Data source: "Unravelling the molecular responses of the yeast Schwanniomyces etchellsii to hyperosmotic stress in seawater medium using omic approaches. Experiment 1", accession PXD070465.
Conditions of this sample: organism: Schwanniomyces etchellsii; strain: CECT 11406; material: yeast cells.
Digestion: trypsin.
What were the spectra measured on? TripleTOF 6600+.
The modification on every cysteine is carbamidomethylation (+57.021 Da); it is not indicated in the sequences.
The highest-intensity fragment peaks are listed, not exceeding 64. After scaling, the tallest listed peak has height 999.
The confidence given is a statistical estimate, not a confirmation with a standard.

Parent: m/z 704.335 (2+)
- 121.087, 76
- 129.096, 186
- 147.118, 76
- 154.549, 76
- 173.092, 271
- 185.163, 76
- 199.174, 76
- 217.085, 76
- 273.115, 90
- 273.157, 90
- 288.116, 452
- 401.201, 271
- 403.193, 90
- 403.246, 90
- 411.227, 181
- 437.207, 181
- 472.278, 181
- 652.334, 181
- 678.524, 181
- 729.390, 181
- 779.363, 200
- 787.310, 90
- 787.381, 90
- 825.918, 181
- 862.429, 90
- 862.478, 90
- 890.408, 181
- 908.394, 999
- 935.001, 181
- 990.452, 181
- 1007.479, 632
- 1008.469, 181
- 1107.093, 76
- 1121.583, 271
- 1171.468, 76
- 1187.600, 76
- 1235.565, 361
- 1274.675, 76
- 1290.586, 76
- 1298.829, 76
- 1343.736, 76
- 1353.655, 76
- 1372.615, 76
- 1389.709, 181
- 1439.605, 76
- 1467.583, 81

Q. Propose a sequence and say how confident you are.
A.
1. TADLVENLDMMR, probability 0.99

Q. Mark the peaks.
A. 173.092 (b2), 288.116 (b3), 401.201 (b4), 437.207 (y3), 779.363 (y6), 908.394 (y7), 990.452 (y8-17), 1007.479 (y8), 1235.565 (y10)

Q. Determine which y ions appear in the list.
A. y3, y6, y7, y8 and y10.

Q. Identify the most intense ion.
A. That's y7 at m/z 908.394, in other words the last 7 residues (ENLDMMR), charge 1+.

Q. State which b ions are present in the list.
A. b2, b3 and b4.

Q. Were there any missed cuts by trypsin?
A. No, none.